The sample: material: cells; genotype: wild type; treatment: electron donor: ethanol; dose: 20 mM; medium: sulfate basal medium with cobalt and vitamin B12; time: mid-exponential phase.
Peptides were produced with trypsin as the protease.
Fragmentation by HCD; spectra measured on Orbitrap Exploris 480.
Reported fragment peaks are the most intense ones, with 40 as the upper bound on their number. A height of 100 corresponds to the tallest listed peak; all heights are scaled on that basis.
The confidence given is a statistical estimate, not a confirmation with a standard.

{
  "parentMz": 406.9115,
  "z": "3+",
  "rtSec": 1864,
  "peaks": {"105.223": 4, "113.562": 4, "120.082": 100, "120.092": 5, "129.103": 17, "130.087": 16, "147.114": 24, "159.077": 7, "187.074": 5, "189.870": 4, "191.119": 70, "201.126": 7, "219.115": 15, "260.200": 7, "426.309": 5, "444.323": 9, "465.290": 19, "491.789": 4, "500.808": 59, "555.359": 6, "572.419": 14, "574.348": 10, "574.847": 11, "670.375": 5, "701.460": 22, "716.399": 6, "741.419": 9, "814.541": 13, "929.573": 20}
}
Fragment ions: imm. F 120.082, y1-H2O 129.103, y1-NH3 130.087, y1 147.114, internal-AD-CO 159.077, internal-AD 187.074, a2 191.119, b2 219.115, y2 260.200, y4-H2O 426.309, y4 444.323, y8^2 465.290, y9^2 500.808, y5 572.419, y10^2 574.348, y10^2 13C 574.847, y6 701.460, y7 814.541, y8 929.573
Peptide: AFADIEKAILK
Confidence: 99%
Modified residues: none
Elemental formula: C57H95N13O16
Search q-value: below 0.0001
Residues the ladder does not order: A8-I9